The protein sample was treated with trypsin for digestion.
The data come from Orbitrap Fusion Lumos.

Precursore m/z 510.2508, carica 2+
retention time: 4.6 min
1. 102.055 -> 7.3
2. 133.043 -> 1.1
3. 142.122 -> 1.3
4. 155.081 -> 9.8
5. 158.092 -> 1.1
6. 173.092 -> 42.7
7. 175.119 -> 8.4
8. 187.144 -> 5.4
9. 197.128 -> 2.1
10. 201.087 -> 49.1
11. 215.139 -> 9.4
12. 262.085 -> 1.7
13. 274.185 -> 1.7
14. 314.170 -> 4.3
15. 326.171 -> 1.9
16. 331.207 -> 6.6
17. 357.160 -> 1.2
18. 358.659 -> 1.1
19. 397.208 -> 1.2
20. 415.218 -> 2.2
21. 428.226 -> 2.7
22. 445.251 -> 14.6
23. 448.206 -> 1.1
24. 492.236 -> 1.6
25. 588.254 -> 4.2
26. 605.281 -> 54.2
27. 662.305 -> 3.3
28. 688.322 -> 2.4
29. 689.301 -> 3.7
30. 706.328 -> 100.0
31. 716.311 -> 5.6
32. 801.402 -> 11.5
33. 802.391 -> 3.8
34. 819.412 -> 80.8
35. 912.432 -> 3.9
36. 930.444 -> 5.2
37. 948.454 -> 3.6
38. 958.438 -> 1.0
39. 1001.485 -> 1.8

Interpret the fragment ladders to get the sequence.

Neutral mass 1018.487 Da (precursor m/z 510.2508, 2+).

y series from the C-terminal end, starting value H2O + H+ (19.018):
y1 175.119: +156.101 = R
y2 274.185: +99.066 = V
y3 331.207: +57.022 = G
y4 445.251: +114.044 = N
y5 605.281: +160.030 = C(+57.02)
y6 706.328: +101.047 = T
y7 819.412: +113.084 = L/I
y8 948.454: +129.042 = E
Delta mass, final y ion to intact peptide (MH+): 71.04 = A

b series, reading in from the N-terminus, initial value a proton (1.007):
b2 201.087: +200.080 = possibly A + E
b3 314.170: +113.083 = L/I
b4 415.218: +101.048 = T

The peptide that matches is AELTC(cam)NGVR, with a calculated mass of 1018.487 Da. The mass differences alone cannot distinguish L from I.

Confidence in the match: confident, 99%
Annotation: 175.12 [y1]; 274.19 [y2]; 331.21 [y3]; 445.25 [y4]; 605.28 [y5]; 706.33 [y6]; 819.41 [y7]; 948.45 [y8]; 201.09 [b2]; 314.17 [b3]; 415.22 [b4]; 158.09 [y1-NH3]; 428.23 [y4-NH3]; 588.25 [y5-NH3]; 688.32 [y6-H2O]; 801.40 [y7-H2O]; 802.39 [y7-NH3]; 930.44 [y8-H2O]; 397.21 [b4-H2O]; 173.09 [a2]; 187.14 [int(LT-CO)]; 197.13 [int(LT-H2O)]; 215.14 [int(LT)]; 262.09 [int(TC(cam))]; 102.06 [imm. E]; 133.04 [imm. C(cam)]